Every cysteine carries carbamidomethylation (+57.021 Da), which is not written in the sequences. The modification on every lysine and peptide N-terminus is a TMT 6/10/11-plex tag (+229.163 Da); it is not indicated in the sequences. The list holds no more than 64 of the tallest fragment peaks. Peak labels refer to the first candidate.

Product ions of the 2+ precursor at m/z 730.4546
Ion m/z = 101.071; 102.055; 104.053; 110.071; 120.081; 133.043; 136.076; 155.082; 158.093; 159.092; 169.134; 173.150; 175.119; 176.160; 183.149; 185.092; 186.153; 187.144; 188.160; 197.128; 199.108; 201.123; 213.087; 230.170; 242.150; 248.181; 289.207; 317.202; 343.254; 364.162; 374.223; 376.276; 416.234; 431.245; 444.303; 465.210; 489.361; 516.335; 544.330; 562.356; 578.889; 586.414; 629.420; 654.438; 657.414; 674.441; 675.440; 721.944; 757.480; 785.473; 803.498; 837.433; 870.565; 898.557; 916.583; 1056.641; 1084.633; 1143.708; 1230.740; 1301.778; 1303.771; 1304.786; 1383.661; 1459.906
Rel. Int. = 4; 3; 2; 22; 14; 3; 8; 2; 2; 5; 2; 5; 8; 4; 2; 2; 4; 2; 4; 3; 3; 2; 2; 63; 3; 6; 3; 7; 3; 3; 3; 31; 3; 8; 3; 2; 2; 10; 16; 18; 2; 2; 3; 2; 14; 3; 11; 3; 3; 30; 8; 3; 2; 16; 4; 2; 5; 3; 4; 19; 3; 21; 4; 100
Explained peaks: 101.07 -> imm. Q, 159.09 -> imm. W, 230.17 -> whole tag, 289.21 -> a1+, 317.20 -> b1+, 374.22 -> b2+, 376.28 -> y1+, 431.25 -> b3+, 516.34 -> a4+, 544.33 -> b4+, 562.36 -> y2+, 629.42 -> a5+, 657.41 -> b5+, 675.44 -> y3+, 721.94 -> parent-NH3++, 757.48 -> a6+, 785.47 -> b6+, 803.50 -> y4+, 870.57 -> a7+, 898.56 -> b7+, 916.58 -> y5+, 1056.64 -> a8+, 1084.63 -> b8+, 1143.71 -> y8+, 1459.91 -> parent+
Potential peptides:
- SGGLLQLWK | 99%
Chemical formula: C63[13C]8H116N14[15N]2O16
Monoisotopic mass: 1458.8964 Da
Bonds covered: 8 of 8
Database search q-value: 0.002
Species: Homo sapiens
Observed mass: 1458.895 Da
Residues the ladder does not order: none

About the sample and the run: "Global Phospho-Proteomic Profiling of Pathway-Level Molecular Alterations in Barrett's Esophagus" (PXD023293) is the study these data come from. Derived from Homo sapiens. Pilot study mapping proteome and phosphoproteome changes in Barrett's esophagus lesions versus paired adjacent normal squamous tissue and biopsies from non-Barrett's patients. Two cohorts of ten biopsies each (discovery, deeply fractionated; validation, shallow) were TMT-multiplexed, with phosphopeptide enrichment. Recorded for this sample: material: esophageal biopsy; multiplexed: Barrett's esophagus, paired adjacent normal and non-Barrett's control biopsies. The digestion used trypsin. The peptides were measured on Q Exactive HF-X. These are deconvoluted peaks, so an ion of higher charge, the precursor included, can appear at its 1+ m/z.